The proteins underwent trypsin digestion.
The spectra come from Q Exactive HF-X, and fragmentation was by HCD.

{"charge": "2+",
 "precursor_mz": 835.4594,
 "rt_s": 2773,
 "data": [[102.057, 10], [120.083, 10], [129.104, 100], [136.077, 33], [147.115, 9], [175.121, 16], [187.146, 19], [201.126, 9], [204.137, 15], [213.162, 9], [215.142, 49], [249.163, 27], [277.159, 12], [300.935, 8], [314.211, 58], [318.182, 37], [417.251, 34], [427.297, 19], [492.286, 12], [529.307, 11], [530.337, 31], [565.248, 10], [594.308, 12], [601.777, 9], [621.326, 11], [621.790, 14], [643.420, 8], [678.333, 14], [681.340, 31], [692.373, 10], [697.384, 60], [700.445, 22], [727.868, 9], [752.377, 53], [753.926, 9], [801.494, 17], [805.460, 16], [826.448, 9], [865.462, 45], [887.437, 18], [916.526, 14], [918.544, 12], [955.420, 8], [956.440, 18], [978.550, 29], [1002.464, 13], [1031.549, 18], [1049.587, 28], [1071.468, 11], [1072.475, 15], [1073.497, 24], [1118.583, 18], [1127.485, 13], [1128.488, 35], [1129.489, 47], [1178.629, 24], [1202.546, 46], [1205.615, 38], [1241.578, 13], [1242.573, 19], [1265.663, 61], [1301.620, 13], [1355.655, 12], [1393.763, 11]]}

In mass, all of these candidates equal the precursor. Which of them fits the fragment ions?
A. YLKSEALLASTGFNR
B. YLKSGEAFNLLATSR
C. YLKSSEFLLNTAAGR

A, sequence YLKSEALLASTGFNR. Matched b and y ions by option: 18 for A, 9 for B and 8 for C.

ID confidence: high
Marked peaks: imm E at 102.057; imm F at 120.083; imm Y at 136.077; y(1) at 175.121; a(2) at 249.163; b(2) at 277.159; b(4) at 492.286; y(5) at 594.308; b(5) at 621.326; y(6) at 681.340; b(6) at 692.373; y(13)²⁺ at 697.384; y(7) at 752.377; y(14)²⁺ at 753.926; b(7) at 805.460; prec-H2O²⁺ at 826.448; y(8) at 865.462; b(8) at 918.544; y(9) at 978.550; y(10) at 1049.587; y(11) at 1178.629; y(12) at 1265.663; y(13) at 1393.763
Another precursor seems to contribute: YDSIHGTLNAEVSSDDTGIIVNGK/3 at m/z 835.75, with y(1) at 147.115; y(2) at 204.137; y(3) at 318.182; y(4) at 417.251; y(5) at 530.337; y(6) at 643.420; y(7) at 700.445; y(8) at 801.494; b(8) at 887.437; y(9) at 916.526; y(10) at 1031.549; y(11) at 1118.583; y(12) at 1205.615